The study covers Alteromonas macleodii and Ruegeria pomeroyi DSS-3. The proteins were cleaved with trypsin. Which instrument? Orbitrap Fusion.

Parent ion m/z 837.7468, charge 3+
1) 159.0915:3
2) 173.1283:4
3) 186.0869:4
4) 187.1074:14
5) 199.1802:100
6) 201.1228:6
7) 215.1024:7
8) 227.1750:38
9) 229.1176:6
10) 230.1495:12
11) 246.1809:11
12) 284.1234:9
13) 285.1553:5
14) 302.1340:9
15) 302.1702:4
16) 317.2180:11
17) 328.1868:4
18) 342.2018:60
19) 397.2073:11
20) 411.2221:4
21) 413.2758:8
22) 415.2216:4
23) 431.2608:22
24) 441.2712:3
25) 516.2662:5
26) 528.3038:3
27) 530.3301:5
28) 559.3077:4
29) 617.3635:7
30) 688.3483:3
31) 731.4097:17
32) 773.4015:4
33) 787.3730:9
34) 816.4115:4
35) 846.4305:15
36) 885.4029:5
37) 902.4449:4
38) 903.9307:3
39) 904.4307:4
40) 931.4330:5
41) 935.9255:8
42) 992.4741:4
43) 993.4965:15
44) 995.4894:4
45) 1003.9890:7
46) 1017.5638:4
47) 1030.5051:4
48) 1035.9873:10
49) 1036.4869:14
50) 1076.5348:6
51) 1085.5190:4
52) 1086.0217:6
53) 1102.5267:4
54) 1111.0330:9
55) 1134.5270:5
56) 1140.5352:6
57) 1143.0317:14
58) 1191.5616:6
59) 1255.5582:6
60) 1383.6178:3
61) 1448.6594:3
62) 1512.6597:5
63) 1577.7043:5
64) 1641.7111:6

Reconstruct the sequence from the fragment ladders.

The precursor sits at m/z 837.7468 with charge 3+, so the neutral mass is 2510.219 Da.

y fragments, read from the C-terminus, starting with one water and one proton (19.018):
y2 246.1809: +227.1631 = possibly K + V
y3 317.2180: +71.0371 = A
y4 431.2608: +114.0428 = N
y5 530.3301: +99.0693 = V
y6 617.3635: +87.0334 = S
y7 731.4097: +114.0462 = N
y8 846.4305: +115.0208 = D
y9 993.4965: +147.0660 = F
y10 1140.5352: +147.0387 = M(+15.99)
y11 1255.5582: +115.0230 = D
y12 1383.6178: +128.0596 = Q
y13 1512.6597: +129.0419 = E
y14 1641.7111: +129.0514 = E
Remaining mass between the last y ion and MH+: 869.51 = an unassigned stretch

b series (read from the N-terminus; start 1.007, a proton):
b2 227.1750: +226.1677 = maybe L/I + L/I
b3 342.2018: +115.0268 = D
b4 441.2712: +99.0694 = V
b5 528.3038: +87.0326 = S

Between the cleavages of b 528.3038 and y 1641.7111, by the precursor mass: 342.22 = an unassigned stretch

That gives {226.1677}DVS{342.22}EEQDM(ox)FDNSVNA{227.1631}; these steps do not settle the rest.

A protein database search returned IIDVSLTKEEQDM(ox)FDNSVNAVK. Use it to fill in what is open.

The gap of 226.1677 is II, calculated 226.168.
The gap of 342.22 is LTK, calculated 342.227.
The gap of 227.1631 is VK, calculated 227.163.
Peptide mass: 2510.221 Da (calculated).

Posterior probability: 99%
What each peak is: int(SL-CO) (173.1283) | int(NA) (186.0869) | int(VS) (187.1074) | a2 (199.1802) | int(SL) (201.1228) | int(DV) (215.1024) | b2 (227.1750) | int(ID) (229.1176) | int(TK) (230.1495) | y2 (246.1809) | int(DVS-H2O) (284.1234) | int(VNA) (285.1553) | int(DVS) (302.1340) | int(SLT) (302.1702) | y3 (317.2180) | int(IDV) (328.1868) | b3 (342.2018) | a4 (413.2758) | int(IDVS) (415.2216) | y4 (431.2608) | b4 (441.2712) | b5 (528.3038) | y5 (530.3301) | y6 (617.3635) | y7 (731.4097) | precursor-CH4SO 3+ (816.4115) | y8 (846.4305) | y15 2+ (885.4029) | y16-CH4SO 2+ (903.9307) | y16-CH4SO 2+ isotope (904.4307) | y16 2+ (935.9255) | y17 2+ (992.4741) | y9 (993.4965) | y18-CH4SO 2+ (1003.9890) | y18 2+ (1035.9873) | y18 2+ isotope (1036.4869) | y10-CH4SO (1076.5348) | y19 2+ (1085.5190) | y19 2+ isotope (1086.0217) | y20-CH4SO 2+ (1111.0330) | y20-NH3 2+ (1134.5270) | y10 (1140.5352) | y20 2+ (1143.0317) | y11-CH4SO (1191.5616) | y11 (1255.5582) | y12 (1383.6178) | y13-CH4SO (1448.6594) | y13 (1512.6597) | y14-CH4SO (1577.7043) | y14 (1641.7111)